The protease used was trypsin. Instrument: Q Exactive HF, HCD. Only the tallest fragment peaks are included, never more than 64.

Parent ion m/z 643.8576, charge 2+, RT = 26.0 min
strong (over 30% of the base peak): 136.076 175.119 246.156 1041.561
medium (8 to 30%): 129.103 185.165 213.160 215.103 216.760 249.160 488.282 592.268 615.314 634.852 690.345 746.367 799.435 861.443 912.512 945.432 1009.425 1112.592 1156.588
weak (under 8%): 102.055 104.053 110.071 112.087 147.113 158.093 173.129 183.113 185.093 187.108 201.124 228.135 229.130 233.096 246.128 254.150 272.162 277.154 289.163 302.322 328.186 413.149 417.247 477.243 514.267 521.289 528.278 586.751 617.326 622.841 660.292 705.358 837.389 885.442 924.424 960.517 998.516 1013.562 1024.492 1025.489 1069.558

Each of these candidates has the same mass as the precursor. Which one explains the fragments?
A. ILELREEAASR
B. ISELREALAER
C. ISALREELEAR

Option C, ISALREELEAR.

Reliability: near certain, 99%
Matched peaks:
175.119	y1
246.156	y2
488.282	y4
617.326	y5
746.367	y6
201.124	b2
272.162	b3
799.435	b7
912.512	b8
1041.561	b9
521.289	b9(2+)
1112.592	b10
158.093	y1-NH3
229.130	y2-NH3
885.442	y7-NH3
998.516	y8-NH3
1069.558	y9-NH3
1156.588	y10-NH3
183.113	b2-H2O
254.150	b3-H2O
173.129	a2
1013.562	a9
634.852	prec-H2O(2+)
528.278	int. LREE
102.055	immonium E
112.087	immonium R-NH3